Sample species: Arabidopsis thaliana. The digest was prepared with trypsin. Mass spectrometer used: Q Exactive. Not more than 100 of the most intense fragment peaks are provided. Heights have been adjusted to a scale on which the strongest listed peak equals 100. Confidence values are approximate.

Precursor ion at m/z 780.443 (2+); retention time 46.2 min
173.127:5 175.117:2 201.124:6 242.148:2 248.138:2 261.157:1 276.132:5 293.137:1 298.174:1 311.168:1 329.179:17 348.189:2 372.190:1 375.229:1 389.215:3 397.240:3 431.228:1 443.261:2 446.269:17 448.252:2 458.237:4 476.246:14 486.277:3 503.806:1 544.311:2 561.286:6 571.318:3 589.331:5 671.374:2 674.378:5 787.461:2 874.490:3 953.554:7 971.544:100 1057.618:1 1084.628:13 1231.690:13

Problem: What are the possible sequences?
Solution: SLQFLPSIIN[Deamidated]ASLR (prob. 99%)

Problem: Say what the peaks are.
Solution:
173.127,a2
175.117,y1
201.124,b2
242.148,LQ internal
248.138,QF-28 internal
261.157,FL internal
276.132,QF internal
298.174,LPS internal
311.168,b3-18
329.179,b3
375.229,y3
389.215,LQF internal
446.269,y4
448.252,a4
458.237,b4-18
476.246,b4
486.277,y9^2
571.318,b5-18
589.331,b5
671.374,y12-18^2
674.378,y6
787.461,y7
874.490,y8
971.544,y9
1084.628,y10
1231.690,y11

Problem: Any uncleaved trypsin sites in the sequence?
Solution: Count: 0.